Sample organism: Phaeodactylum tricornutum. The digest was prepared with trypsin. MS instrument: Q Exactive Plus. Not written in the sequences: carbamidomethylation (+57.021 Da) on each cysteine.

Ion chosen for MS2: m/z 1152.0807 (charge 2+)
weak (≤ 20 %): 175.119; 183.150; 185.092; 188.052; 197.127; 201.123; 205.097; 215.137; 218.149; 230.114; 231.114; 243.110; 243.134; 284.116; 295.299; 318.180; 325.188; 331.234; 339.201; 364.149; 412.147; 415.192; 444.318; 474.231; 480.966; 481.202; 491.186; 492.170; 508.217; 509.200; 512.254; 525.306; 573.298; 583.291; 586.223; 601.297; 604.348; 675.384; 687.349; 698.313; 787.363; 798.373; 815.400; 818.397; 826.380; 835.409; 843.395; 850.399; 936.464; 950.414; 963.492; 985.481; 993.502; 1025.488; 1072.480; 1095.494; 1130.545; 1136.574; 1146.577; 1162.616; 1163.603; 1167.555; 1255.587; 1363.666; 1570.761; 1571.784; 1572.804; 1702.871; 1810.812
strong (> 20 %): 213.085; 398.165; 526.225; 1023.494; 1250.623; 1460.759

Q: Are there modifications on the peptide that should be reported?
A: Negative.

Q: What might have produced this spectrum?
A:
  FGLPDANQPLNLSTCACILAK - 99%

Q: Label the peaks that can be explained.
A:
- 218.149: y2
- 331.234: y3
- 444.318: y4
- 604.348: y5
- 675.384: y6
- 835.409: y7
- 936.464: y8
- 1023.494: y9
- 1136.574: y10
- 1250.623: y11
- 1460.759: y13
- 1702.871: y15
- 205.097: b2
- 318.180: b3
- 601.297: b6
- 843.395: b8
- 201.123: y2-17
- 1571.784: y14-17
- 512.254: b5-18
- 583.291: b6-18
- 698.313: b7-17
- 573.298: a6
- 815.400: a8
- 185.092: PD-28 internal
- 213.085: PD internal
- 243.110: NQ internal
- 325.188: PLN internal
- 339.201: QPL internal
- 398.165: PDAN internal
- 525.306: PLNLS internal
- 526.225: PDANQ internal

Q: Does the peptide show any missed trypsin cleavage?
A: It has none.

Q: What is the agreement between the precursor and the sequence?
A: The theoretical m/z is 1152.0798, which gives an error of +0.8 ppm.